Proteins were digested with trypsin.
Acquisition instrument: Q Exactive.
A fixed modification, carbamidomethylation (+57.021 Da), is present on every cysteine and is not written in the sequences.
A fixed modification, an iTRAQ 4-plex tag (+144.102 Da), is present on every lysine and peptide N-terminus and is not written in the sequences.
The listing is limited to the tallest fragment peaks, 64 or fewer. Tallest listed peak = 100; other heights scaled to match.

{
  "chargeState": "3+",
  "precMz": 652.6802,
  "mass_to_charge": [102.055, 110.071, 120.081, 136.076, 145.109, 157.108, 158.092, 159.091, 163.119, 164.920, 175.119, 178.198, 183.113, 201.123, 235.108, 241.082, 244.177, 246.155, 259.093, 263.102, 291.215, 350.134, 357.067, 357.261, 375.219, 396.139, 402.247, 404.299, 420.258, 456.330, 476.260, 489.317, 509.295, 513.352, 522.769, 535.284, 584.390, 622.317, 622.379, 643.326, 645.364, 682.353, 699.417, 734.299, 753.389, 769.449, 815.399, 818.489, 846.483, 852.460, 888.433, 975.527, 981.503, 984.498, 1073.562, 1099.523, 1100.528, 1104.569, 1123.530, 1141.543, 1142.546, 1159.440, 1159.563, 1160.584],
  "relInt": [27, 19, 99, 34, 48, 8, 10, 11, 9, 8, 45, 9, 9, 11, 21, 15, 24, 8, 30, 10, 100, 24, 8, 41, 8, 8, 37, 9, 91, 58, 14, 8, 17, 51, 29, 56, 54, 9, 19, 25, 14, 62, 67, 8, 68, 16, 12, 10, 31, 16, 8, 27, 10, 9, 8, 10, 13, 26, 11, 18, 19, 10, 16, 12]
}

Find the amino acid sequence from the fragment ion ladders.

The precursor is at m/z 652.6802, its charge is 3+, and its neutral mass is 1955.019 Da.

Reading from the C-terminal end, the y series starts at water plus a proton (19.018):
y1 291.215: +272.197 = K(+144.10)
y2 420.258: +129.043 = E
y3 535.284: +115.026 = D
y4 682.353: +147.069 = F
y5 753.389: +71.036 = A
y6 852.460: +99.071 = V
y7 981.503: +129.043 = E
Spacing between the final y ion and MH+: 974.52 = an unassigned stretch

Start at 1.007 (a proton) and follow the b series from the N-terminus:
b1 244.177: +243.170 = V with the terminal +144.10
b2 357.261: +113.084 = L/I
b3 456.330: +99.069 = V
b4 513.352: +57.022 = G
b5 584.390: +71.038 = A
b6 699.417: +115.027 = possibly D
b7 846.483: +147.066 = F
b8 975.527: +129.044 = E
b9 1104.569: +129.042 = E

Result: VLVGA(115.027 Da)FEEVAFDEK, incomplete where a mass is shown. Each L may be isoleucine.

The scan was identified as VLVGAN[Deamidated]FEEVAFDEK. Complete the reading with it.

N[Deamidated] accounts for the 115.027 gap (calc. 115.027).
Whole peptide: calculated 1955.013 Da, measured 1955.019.

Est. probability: 99%
Peak assignments:
102.055  Imm-E
120.081  Imm-F
145.109  intact tag
235.108  internal-N[Deamidated]F-CO
241.082  internal-EE-H2O
244.177  b1
259.093  internal-EE
263.102  internal-N[Deamidated]F
291.215  y1
357.261  b2
402.247  y2-H2O
420.258  y2
456.330  b3
513.352  b4
535.284  y3
584.390  b5
682.353  y4
699.417  b6
753.389  y5
818.489  a7
846.483  b7
852.460  y6
975.527  b8
981.503  y7
1104.569  b9